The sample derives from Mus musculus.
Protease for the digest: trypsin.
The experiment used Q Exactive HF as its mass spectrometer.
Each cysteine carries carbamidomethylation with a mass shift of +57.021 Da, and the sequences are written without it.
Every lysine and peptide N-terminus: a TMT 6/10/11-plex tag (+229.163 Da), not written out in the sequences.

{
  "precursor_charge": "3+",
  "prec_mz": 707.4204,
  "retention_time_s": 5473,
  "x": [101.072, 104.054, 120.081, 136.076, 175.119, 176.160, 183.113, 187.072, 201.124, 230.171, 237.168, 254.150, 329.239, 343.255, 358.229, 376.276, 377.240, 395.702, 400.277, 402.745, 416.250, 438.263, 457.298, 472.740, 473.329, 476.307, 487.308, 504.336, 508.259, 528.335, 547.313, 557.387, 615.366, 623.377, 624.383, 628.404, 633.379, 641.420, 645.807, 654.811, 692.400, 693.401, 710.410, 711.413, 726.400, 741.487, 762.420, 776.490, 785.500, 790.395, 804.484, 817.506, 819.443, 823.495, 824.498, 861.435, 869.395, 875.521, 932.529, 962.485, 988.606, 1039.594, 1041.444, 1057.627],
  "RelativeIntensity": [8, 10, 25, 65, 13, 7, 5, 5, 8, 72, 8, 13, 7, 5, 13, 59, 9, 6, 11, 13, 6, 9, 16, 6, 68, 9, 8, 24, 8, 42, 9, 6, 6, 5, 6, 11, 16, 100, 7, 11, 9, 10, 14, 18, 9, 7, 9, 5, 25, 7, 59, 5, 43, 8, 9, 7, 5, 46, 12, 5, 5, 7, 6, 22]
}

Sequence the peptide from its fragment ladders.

With m/z 707.4204 and charge 3+, the precursor has a neutral mass of 2119.239 Da.

y ions in order from the C-terminus, measured from water plus a proton (19.018):
y1 376.276: +357.258 = K(+229.16)
y2 504.336: +128.060 = Q
y3 633.379: +129.043 = E
y4 762.420: +129.041 = E
y5 819.443: +57.023 = G
y6 932.529: +113.086 = L/I
From the last y ion to the whole peptide (MH+): 1187.72 = a gap that this step does not resolve

b ladder from the N-terminus, baseline proton = 1.007:
b1 358.229: +357.222 = Q with the terminal +229.16
b2 457.298: +99.069 = V
b3 528.335: +71.037 = A
b4 641.420: +113.085 = L/I
b5 804.484: +163.064 = Y
b6 875.521: +71.037 = A
b7 988.606: +113.085 = L/I

Given the precursor mass, the b ion at 988.606 and the y ion at 932.529 break bonds that are 200.12 apart: a gap, perhaps L/I + S, or T + V

Partial sequence: QVALYAL<200.12>LGEEQK. L is written for L/I.

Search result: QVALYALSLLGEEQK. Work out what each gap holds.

SL accounts for the 200.12 gap (calc. 200.116).
Calculated mass 2119.229 Da; observed 2119.239 Da.

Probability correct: 0.99
Matched peaks: {"b_4": 641.420, "cleaved tag": 230.171, "Imm-Y": 136.076, "y_1": 376.276, "b_5": 804.484, "b_6": 875.521, "y_5": 819.443, "b_3": 528.335, "y_2": 504.336, "b_8-H2O": 1057.627, "y_3": 633.379, "b_2": 457.298, "b_1": 358.229, "y_6": 932.529, "y_4": 762.420, "Imm-Q": 101.072, "y_2-NH3": 487.308, "internal-LS": 201.124, "y_3-H2O": 615.366, "b_7": 988.606, "internal-LS-H2O": 183.113, "a_5": 776.490, "internal-GE": 187.072}
Further peaks fit a co-eluting peptide: VAM(ox)QDATAQM(ox)AMLQFISSGLPK/4 at m/z 707.88, with b_2 400.277, y_2 473.329, b_3 547.313, b_5 790.395, y_6 817.506, b_6 861.435, b_7 962.485